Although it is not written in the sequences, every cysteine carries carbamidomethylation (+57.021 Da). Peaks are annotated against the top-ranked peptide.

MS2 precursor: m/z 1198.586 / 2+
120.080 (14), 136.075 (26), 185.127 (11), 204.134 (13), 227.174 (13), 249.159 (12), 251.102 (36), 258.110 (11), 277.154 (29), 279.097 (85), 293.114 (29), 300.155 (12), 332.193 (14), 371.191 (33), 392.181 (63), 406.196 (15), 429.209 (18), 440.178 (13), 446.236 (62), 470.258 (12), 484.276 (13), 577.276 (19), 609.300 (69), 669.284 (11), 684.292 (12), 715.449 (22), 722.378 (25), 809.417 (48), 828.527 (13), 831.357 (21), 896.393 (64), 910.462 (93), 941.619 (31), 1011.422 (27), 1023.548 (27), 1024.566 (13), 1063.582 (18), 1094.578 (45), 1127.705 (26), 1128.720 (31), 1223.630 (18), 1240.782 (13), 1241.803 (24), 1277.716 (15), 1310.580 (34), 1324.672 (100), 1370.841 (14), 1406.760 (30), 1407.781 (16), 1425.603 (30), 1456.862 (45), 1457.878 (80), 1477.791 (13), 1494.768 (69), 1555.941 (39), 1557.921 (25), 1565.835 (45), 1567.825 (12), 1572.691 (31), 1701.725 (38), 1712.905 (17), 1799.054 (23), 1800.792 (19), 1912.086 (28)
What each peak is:
1324.672  y12
910.462  y8
279.097  b2
1494.768  y14
609.300  y5
392.181  b3
446.236  y4
809.417  y7
1565.835  y15
1094.578  y10
251.102  a2
293.114  int(YE)
277.154  int(YI)
1023.548  y9
136.075  imm Y
722.378  y6
831.357  b6
1223.630  y11
429.209  y4-NH3
1712.905  y16
406.196  int(IYE)
332.193  y3
120.080  imm F
440.178  int(YEF)
204.134  y2
684.292  b5
249.159  int(YI-CO)
185.127  int(AI)
Candidate: DYIYEFAGITEAITSLYNQGK - 99%
Elemental formula: C110H162N24O36; Calculated monoisotopic mass: 2395.1584 Da; Cleavages seen: 16 of 20; Precursor neutral mass: 2395.157 Da; Order not shown by the fragments: D1-Y2, Y4-E5, G8-I9, G20-K21

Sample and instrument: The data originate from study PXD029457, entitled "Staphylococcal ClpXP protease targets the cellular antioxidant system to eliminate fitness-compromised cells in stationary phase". Species sampled: Staphylococcus aureus. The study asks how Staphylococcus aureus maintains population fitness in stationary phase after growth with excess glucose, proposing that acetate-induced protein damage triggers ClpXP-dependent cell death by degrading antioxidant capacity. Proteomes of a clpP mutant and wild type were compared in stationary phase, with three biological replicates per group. 100 µg protein reduced (DTT), alkylated (iodoacetamide), trypsin digested, C18 cleaned; 500 ng on 50 cm PepMap C18 nanoLC, 155 min gradient; Orbitrap Fusion Lumos DDA, HCD, MS1 120k, MS2 30k. For digestion, trypsin was used. Source instrument: Orbitrap Fusion Lumos.